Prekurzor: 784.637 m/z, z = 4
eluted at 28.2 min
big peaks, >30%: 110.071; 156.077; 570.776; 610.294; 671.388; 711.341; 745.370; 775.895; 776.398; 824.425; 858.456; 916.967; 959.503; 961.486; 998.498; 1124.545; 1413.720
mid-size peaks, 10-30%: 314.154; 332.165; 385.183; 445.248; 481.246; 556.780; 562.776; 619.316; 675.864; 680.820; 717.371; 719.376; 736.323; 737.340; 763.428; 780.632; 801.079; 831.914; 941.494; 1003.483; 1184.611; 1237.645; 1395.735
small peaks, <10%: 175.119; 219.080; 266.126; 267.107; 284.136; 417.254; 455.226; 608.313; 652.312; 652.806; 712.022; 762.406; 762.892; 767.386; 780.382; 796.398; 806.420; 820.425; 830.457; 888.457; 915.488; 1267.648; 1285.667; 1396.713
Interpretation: ARYDTEPLGHYGLATPNYCHFTSPIRR, 0.90
Elemental formula: C140H207N41O40S | Calculated mass: 3134.5145 Da | Intensity explained: 18% | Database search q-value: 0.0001 | Source protein: Ribonuclease R (rnr, B2UQL2) | Position in protein: 552-578 | Taxon: Akkermansia muciniphila | Measured neutral mass: 3134.519 Da | Order not shown by the fragments: A1-E6, P7-G9, T15-R26
Assignments: y1 +R = 175.119, y13^2 = 796.398, y14^2 +A = 831.914, y15^2 +L = 888.457, y16^2 +G = 916.967, y17^2 +Y = 998.498, b6 = 736.323, b9 +PLG = 1003.483, b10^2 +H = 570.776, b11^2 +Y = 652.312, b12^2 +G = 680.820, p-NH3^4 = 780.382, H immonium = 110.071, p-NH3^4 M+1 = 780.632
Further peaks fit a co-eluting peptide: MSILYHLTPQTQH [z=2] - y1 = 156.077, b2 = 219.080, y2 = 284.136, b3 = 332.165, y3 = 385.183, b4 = 445.248, b5 = 608.313, y5 = 610.294, y6 = 711.341, b6 = 745.370, y7 = 824.425, b7 = 858.456, b8 = 959.503, y8 = 961.486, y9 = 1124.545, b10 = 1184.611, b11 = 1285.667, b12 = 1413.720

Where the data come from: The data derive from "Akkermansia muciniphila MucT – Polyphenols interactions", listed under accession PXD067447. The sample material stems from Akkermansia muciniphila ATCC BAA-835. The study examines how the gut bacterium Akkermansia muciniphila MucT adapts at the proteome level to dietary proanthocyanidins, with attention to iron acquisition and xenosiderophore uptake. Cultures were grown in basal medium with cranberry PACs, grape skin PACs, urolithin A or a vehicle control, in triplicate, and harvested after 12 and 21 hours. The sample: strain: MucT (ATCC BAA-835); material: cells; medium: basal medium; treatment: vehicle control; time: 12 h. Digested with trypsin. Acquired on Orbitrap Exploris 480 with HCD.